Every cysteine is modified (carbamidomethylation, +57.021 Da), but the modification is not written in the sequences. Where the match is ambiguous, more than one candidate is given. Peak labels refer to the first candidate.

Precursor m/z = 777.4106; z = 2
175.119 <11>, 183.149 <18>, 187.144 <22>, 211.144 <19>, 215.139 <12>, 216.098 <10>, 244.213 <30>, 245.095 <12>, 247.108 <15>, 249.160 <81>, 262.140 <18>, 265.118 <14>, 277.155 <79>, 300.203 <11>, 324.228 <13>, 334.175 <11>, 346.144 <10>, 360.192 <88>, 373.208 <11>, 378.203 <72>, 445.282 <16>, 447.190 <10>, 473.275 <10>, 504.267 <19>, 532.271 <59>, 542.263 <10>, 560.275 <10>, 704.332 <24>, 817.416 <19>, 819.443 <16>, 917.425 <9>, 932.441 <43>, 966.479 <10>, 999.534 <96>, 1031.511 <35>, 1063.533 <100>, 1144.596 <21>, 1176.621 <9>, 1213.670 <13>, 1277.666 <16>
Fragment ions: 262.14: y2 +DK, 504.27: y4 +LE, 819.44: y7 +TTI, 966.48: y8 +M(+15.99), 1063.53: y9 +P, 532.27: y9++, 1176.62: y10 +L, 1277.67: y11 +T, 277.16: b2 +IY, 378.20: b3 +T, 999.53: y9-CH4SO, 1213.67: y11-CH4SO, 360.19: b3-H2O, 473.28: b4-H2O, 249.16: a2, 183.15: internal-LP-CO, 187.14: internal-TL-CO, 211.14: internal-LP, 215.14: internal-TL, 245.10: internal-PM(+15.99), 247.11: internal-YT-H2O, 265.12: internal-YT, 346.14: internal-PM(+15.99)T, 447.19: internal-PM(+15.99)TT, 560.28: internal-PM(+15.99)TTI
Rank 1: IYTLPM(+15.99)TTILEDK (prob. 0.99)
Chemical formula: C70H116N14O23S
Backbone bonds with an ion: 7 of 12
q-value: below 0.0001
From protein: leucine--tRNA ligase (EHI_161970, C4M6P0)
Protein positions: 380-392
Species: Entamoeba histolytica
Order not fixed by the main ion series: I1-Y2, T7-I9, L10-E11, D12-K13
Likely co-fragmented peptide: EAPLLVDLGGEGTQR, charge 2, m/z 777.91; its peaks: 175.12: y1, 704.33: y7, 817.42: y8, 932.44: y9, 1031.51: y10, 1144.60: y11

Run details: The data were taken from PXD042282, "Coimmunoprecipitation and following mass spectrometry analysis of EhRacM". The material is from Entamoeba histolytica HM-1:IMSS. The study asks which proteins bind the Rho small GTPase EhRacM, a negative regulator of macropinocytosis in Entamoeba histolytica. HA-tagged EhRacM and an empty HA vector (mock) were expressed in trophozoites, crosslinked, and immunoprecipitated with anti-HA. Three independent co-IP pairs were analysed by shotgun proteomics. Sample details: strain: HM-1:IMSS; material: trophozoites; genotype: HA-EhRacM overexpression; treatment: DSP crosslinking; medium: BIS medium; extract: anti-HA co-immunoprecipitation eluate. Peptides were generated by digestion with trypsin. The data come from Orbitrap Fusion Lumos.